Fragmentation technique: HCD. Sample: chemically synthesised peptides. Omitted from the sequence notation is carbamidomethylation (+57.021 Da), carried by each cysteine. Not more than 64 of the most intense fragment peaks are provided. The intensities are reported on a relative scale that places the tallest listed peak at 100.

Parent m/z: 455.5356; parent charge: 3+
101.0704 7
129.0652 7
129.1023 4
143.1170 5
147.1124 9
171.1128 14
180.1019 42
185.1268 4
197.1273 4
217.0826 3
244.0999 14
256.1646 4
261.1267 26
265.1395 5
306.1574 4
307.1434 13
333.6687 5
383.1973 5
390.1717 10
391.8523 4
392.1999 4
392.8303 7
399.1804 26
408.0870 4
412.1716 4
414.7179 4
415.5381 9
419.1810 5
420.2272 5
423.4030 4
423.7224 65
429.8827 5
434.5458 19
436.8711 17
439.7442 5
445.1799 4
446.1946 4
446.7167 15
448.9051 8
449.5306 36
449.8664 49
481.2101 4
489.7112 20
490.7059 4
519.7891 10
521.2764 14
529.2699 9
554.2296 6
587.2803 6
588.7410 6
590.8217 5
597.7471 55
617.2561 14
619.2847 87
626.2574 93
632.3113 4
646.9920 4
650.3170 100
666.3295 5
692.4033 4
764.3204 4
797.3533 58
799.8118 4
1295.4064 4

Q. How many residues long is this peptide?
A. Number of residues: 12.

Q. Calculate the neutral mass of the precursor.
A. Using (m/z − 1.00728) × 3, the mass is 1363.585 Da.

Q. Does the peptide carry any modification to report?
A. Modifications to report: none.

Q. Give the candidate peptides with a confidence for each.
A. LGSESMTHSEMR
Certainty: near certain

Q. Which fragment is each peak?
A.
  306.1574 y2
  446.1946 y7^2
  489.7112 y8^2
  554.2296 y9^2
  597.7471 y10^2
  626.2574 y11^2
  171.1128 b2
  588.7410 y10-18^2
  617.2561 y11-18^2
  143.1170 a2
  449.5306 precursor-18^3
  449.8664 precursor-18^3 isotope

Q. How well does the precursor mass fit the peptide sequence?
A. Computed m/z 455.5360, giving -0.8 ppm error.

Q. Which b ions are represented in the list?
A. b2.